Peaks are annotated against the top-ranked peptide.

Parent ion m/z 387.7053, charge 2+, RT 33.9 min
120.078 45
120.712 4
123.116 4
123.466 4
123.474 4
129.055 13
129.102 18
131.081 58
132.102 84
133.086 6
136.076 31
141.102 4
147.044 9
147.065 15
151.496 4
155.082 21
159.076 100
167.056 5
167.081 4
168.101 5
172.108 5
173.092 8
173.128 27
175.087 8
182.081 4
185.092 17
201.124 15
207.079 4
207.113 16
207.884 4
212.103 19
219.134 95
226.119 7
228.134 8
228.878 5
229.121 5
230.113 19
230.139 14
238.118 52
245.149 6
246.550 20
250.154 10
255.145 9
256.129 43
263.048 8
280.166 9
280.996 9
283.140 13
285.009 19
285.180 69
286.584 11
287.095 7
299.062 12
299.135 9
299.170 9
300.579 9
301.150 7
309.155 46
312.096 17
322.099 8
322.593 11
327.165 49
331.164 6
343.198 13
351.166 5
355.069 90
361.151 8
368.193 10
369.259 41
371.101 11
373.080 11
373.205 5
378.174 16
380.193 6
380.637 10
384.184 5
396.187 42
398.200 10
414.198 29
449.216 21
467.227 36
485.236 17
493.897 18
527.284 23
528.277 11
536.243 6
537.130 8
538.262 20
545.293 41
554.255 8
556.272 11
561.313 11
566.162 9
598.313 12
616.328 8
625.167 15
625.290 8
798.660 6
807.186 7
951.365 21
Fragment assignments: 132.102 [y1 +L] | 219.134 [y2 +S] | 545.293 [y6] | 616.328 [y7 +A] | 159.076 [b2 +SA] | 230.113 [b3 +A] | 327.165 [b4 +P] | 384.184 [b5 +G] | 485.236 [b6 +T] | 556.272 [b7 +A] | 201.124 [y2-H2O] | 373.205 [y4-H2O] | 527.284 [y6-H2O] | 598.313 [y7-H2O] | 212.103 [b3-H2O] | 309.155 [b4-H2O] | 467.227 [b6-H2O] | 538.262 [b7-H2O] | 625.290 [b8-H2O] | 131.081 [a2] | 299.170 [a4] | 528.277 [a7] | 226.119 [int(APG)] | 238.118 [int(PGT-H2O)] | 256.129 [int(PGT)] | 414.198 [int(PGTAS)]
Peptide candidates:
  SAAPGTASL | 99%
Chemical formula: C32H55N9O13; Calculated monoisotopic mass: 773.3919 Da; Error: +5.3 ppm; Share of listed intensity explained: 45%; Bonds covered: 7 of 8; From protein: Calcium/calmodulin-dependent protein kinase type IV (CAMK4, Q16566); Position in protein: 20-28

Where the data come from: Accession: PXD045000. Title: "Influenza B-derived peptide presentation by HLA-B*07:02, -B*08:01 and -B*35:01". The sample material stems from Homo sapiens. Recorded for this sample: strain: C1R.B*35:01; material: B-lymphoblastoid cells; genotype: transfected with HLA-B*35:01; treatment: uninfected; extract: HLA class I peptides immunopurified with W6/32 antibody; fraction: pool 8. Digestion enzyme: none used. Measured on Q Exactive.